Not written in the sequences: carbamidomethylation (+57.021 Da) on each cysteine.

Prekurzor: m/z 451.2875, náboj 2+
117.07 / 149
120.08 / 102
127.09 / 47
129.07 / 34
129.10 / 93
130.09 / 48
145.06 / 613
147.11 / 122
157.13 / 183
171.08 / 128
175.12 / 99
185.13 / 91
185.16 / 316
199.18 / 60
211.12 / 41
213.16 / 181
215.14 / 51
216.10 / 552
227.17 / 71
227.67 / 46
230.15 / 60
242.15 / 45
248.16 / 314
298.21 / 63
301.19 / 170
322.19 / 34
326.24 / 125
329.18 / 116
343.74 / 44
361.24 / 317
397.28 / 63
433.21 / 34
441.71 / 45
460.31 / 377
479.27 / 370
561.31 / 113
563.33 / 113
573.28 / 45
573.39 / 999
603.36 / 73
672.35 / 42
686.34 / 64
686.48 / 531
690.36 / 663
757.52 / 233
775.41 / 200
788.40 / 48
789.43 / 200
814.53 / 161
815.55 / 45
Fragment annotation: {"a(2)": 117.07, "GA internal": 129.07, "y(1)-18": 129.10, "y(1)-17": 130.09, "b(2)": 145.06, "y(1)": 147.11, "AI-28 internal": 157.13, "AI internal": 185.13, "IV-28 internal": 185.16, "II-28 internal": 199.18, "IV internal": 213.16, "LT internal": 215.14, "b(3)": 216.10, "II internal": 227.17, "y(2)-18": 230.15, "GAI internal": 242.15, "y(2)": 248.16, "AII internal": 298.21, "a(4)": 301.19, "IIV internal": 326.24, "b(4)": 329.18, "y(6)(2+)": 343.74, "y(3)": 361.24, "AIIV internal": 397.28, "y(4)": 460.31, "y(5)": 573.39, "y(6)": 686.48, "y(7)": 757.52, "y(8)": 814.53}
Likeliest peptide: SGAIIVLTK - 99%
Modified residues: none
Molecular formula: C41H76N10O12
Precursor error: -4.4 ppm
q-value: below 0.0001
From protein: Pyruvate kinase PKM (PKM, P14618)
Location: 425-433
Precursor neutral mass: 900.560 Da
Termini: one end was not made by the enzyme
Order not fixed by the main ion series: none

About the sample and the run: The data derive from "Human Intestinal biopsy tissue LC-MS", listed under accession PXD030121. The sample originates from Homo sapiens. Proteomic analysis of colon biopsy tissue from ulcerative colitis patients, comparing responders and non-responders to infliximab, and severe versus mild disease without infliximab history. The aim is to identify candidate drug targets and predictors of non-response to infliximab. Conditions of this sample: material: colon biopsy tissue; clinical group: severe ulcerative colitis; treatment: none (no infliximab history). The peptides come from proteins digested with trypsin. Instrument = Orbitrap Exploris 480; fragmentation = HCD.